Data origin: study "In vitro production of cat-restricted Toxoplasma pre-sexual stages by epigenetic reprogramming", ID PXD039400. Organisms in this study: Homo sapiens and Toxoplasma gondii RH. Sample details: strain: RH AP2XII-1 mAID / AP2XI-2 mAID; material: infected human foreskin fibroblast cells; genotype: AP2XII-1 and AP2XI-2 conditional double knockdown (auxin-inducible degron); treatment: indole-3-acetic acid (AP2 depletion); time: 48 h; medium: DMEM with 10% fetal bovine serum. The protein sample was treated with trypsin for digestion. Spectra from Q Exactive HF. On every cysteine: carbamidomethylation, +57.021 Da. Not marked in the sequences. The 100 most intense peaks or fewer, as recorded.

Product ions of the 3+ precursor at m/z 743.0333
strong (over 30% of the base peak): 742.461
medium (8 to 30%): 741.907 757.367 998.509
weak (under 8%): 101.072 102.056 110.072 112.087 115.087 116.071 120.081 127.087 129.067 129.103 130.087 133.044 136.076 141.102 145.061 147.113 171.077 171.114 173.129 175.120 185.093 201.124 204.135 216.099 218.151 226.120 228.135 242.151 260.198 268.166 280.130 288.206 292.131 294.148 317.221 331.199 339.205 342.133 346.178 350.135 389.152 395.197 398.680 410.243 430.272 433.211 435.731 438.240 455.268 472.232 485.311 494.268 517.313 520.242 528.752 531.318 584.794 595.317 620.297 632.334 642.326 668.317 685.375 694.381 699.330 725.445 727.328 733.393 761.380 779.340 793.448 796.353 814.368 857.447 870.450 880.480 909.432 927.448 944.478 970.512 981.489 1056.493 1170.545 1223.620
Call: DPEKEQSLENLSVYTVTM(+15.99)K, probability 98%
Modified residues: oxidation on M18 | Theoretical neutral mass: 2226.0726 Da | Precursor mass error: +2.5 ppm | Bond coverage: 13 of 18 | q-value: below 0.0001 | Stretches of unproven order: D1-E3, K4-Q6, V13-Y14
Fragment assignments:
imm Q	101.072
imm E	102.056
y1-H2O	129.103
y1-NH3	130.087
imm Y	136.076
y1	147.113
a2	185.093
y2	294.148
y3-CH4SO	331.199
b3	342.133
y3	395.197
b7-H2O^2	398.680
y4-CH4SO	430.272
y4	494.268
b9-NH3^2	520.242
b9^2	528.752
y5-CH4SO	531.318
y5	595.317
b11^2	642.326
y6-CH4SO	694.381
b6	727.328
y7-CH4SO	793.448
b7-H2O	796.353
b7	814.368
y7	857.447
y15-H2O^2	870.450
y8-CH4SO	880.480
b8-H2O	909.432
b8	927.448
y8	944.478
b9	1056.493
b10	1170.545